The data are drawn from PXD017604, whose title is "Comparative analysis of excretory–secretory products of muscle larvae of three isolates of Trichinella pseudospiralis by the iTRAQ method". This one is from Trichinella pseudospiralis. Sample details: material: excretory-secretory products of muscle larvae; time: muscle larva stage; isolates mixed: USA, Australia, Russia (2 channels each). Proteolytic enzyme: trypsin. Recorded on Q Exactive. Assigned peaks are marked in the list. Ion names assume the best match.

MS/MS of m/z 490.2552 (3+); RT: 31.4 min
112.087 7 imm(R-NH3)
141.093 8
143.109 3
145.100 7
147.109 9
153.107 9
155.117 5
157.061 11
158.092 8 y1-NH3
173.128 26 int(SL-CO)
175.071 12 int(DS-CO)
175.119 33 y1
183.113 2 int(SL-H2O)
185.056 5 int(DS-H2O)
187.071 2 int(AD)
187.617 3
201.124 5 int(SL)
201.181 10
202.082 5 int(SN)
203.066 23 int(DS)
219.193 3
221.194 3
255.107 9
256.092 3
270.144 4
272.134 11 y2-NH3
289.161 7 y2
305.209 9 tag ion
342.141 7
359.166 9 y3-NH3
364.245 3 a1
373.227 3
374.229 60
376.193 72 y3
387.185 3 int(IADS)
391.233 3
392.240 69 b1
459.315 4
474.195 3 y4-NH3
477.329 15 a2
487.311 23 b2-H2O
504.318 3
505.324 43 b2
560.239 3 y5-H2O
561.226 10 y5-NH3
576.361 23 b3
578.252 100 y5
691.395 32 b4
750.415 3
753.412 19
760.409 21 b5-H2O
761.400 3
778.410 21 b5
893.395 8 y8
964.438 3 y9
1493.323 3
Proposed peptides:
1. (itraq8)-SIADSLSDSNR - 99%
Molecular formula: C52[13C]7H101N18[15N]O24
Calculated monoisotopic mass: 1467.7472 Da
Error: -2.3 ppm
Intensity explained: 76%
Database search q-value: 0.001
Neutral mass: 1467.744 Da